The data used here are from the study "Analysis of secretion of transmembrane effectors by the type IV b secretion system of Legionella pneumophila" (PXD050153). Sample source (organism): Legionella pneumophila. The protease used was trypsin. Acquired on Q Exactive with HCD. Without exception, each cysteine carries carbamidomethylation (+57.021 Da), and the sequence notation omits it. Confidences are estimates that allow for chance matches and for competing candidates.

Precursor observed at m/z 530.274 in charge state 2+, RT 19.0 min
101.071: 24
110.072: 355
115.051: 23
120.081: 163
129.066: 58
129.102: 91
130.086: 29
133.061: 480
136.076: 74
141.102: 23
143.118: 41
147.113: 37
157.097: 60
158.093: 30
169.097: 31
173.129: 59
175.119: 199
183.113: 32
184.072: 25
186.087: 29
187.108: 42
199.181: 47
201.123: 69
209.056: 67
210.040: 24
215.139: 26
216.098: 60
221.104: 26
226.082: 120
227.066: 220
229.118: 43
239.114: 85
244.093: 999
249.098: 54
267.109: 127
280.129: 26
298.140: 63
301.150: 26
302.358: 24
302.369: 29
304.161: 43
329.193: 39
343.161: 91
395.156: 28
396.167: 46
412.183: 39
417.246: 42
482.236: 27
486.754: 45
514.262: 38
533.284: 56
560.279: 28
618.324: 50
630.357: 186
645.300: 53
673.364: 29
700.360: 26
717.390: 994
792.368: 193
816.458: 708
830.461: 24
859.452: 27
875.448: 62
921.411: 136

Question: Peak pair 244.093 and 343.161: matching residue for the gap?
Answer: Observed 99.068, residue mass 99.068, matched to valine (V).

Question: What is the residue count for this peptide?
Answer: Length: 9 residues.

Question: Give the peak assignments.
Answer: y1 +R (175.119) | y2 +E (304.161) | y3 +L (417.246) | y5 +VN (630.357) | y6 +S (717.390) | y7 +V (816.458) | b2 +DQ (244.093) | b3 +V (343.161) | y1-NH3 (158.093) | y4-NH3 (514.262) | y6-NH3 (700.360) | b2-H2O (226.082) | b2-NH3 (227.066) | b4-H2O (412.183) | a2 (216.098) | internal VS-H2O (169.097) | internal VS (187.108) | internal SVN (301.150) | immonium Q (101.071)

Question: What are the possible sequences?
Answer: {"DQVSVNLER": "firm"}

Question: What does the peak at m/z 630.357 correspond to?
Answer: That's y5 at m/z 630.357, in other words the last 5 residues (VNLER), charge 1+.